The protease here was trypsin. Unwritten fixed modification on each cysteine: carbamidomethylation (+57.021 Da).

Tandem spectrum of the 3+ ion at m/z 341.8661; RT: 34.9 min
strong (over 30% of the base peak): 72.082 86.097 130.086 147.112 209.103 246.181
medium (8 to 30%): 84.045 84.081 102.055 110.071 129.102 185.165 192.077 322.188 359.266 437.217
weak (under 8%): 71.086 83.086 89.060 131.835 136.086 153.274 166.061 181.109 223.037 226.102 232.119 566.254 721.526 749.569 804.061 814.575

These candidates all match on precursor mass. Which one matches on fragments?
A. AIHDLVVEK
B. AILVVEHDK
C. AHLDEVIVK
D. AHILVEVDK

Option C.

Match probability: 0.99
Marked peaks:
immonium V: 72.082
immonium L/I: 86.097
y1: 147.112
b2: 209.103
y1-17: 130.086
y2: 246.181
immonium K-17: 84.081
y1-18: 129.102
immonium H: 110.071
y3: 359.266
b4: 437.217
b3: 322.188
immonium E: 102.055
immonium E-18: 84.045
a2: 181.109
b5: 566.254